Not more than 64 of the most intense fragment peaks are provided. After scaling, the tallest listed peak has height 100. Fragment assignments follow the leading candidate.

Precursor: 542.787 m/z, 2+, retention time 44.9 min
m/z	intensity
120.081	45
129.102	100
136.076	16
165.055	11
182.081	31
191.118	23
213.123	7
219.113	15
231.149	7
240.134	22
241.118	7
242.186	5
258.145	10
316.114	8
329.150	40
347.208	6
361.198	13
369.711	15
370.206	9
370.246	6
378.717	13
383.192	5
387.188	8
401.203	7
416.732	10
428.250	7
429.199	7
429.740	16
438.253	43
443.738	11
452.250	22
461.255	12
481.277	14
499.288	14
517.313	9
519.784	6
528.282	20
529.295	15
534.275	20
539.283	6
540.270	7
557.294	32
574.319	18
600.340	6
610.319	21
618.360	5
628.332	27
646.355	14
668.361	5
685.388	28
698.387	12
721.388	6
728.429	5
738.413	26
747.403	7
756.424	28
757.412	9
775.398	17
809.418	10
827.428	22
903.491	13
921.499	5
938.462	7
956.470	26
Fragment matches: 182.08 -> y1; 329.15 -> y2; 528.28 -> y4; 698.39 -> y6; 827.43 -> y7; 956.47 -> y8; 258.15 -> b2; 387.19 -> b3; 557.29 -> b5; 685.39 -> b6; 756.42 -> b7; 378.72 -> b7++; 903.49 -> b8; 452.25 -> b8++; 809.42 -> y7-H2O; 938.46 -> y8-H2O; 240.13 -> b2-H2O; 241.12 -> b2-NH3; 539.28 -> b5-H2O; 540.27 -> b5-NH3; 668.36 -> b6-NH3; 738.41 -> b7-H2O; 369.71 -> b7-H2O++; 370.21 -> b7-NH3++; 443.74 -> b8-NH3++; 529.30 -> a5; 728.43 -> a7; 534.28 -> parent-NH3++; 191.12 -> internal AF-CO; 219.11 -> internal AF; 242.19 -> internal LK; 316.11 -> internal EEG; 347.21 -> internal KAF; 370.25 -> internal GLKA; 428.25 -> internal EGLK; 429.20 -> internal EEGL; 120.08 -> imm F; 136.08 -> imm Y
Sequence: KEEGLKAFY
Est. probability: 0.99
Competing matches: nothing close
Modifications: none
Calculated monoisotopic mass: 1083.5601 Da
Matched intensity: 60%
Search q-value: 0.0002
Neutral mass: 1083.559 Da
Stretches of unproven order: G4-L5

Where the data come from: This one is from Homo sapiens. Enzyme used for proteolysis: chymotrypsin. Instrument: Orbitrap Eclipse, HCD.